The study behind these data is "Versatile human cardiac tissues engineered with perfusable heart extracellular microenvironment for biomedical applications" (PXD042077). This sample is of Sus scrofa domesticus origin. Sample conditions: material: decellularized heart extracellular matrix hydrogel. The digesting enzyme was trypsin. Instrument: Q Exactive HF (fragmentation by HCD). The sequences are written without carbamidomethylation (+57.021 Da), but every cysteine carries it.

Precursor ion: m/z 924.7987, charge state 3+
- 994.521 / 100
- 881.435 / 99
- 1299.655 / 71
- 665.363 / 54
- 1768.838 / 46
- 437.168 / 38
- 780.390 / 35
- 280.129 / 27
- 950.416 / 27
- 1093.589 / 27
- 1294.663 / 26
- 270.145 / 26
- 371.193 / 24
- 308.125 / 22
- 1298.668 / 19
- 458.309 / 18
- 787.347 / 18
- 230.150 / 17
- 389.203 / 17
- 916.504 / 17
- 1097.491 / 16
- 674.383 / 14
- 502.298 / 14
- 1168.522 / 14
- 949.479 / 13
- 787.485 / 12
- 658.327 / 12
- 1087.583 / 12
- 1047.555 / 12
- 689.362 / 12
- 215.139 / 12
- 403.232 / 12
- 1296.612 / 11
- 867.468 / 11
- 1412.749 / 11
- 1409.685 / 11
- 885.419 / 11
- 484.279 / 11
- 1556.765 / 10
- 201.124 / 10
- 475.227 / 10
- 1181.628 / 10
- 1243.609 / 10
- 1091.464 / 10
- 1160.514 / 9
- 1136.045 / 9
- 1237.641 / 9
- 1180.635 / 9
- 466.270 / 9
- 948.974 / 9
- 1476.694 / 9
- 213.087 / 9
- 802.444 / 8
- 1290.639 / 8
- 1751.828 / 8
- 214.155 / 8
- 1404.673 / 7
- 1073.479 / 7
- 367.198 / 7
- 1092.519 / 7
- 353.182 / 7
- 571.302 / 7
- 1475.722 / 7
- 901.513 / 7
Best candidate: TSVTLSWTKPDFDGGSVITDYVVER - 0.99
Elemental formula: C124H190N30O42
Error: +3.2 ppm
Intensity explained: 53%
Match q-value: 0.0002
Precursor neutral mass: 2771.374 Da
Stretches of unproven order: T1-T4, L5-T8, P10-D11, G15-S16, V23-R25
Peaks accounted for:
201.124,int(VT)
213.087,int(PD)
215.139,int(TL)
230.150,int(TK)
270.145,b(3)-H2O
371.193,b(4)-H2O
389.203,b(4)
403.232,y(3)
484.279,b(5)-H2O
502.298,y(4)
665.363,y(5)
780.390,y(6)
881.435,y(7)
948.974,y(17)++
949.479,y(17)++ isotope
994.521,y(8)
1093.589,y(9)
1136.045,b(21)++
1237.641,y(11)
1290.639,b(24)-H2O++
1294.663,y(12)
1409.685,y(13)
1556.765,y(14)
1751.828,y(16)-NH3
1768.838,y(16)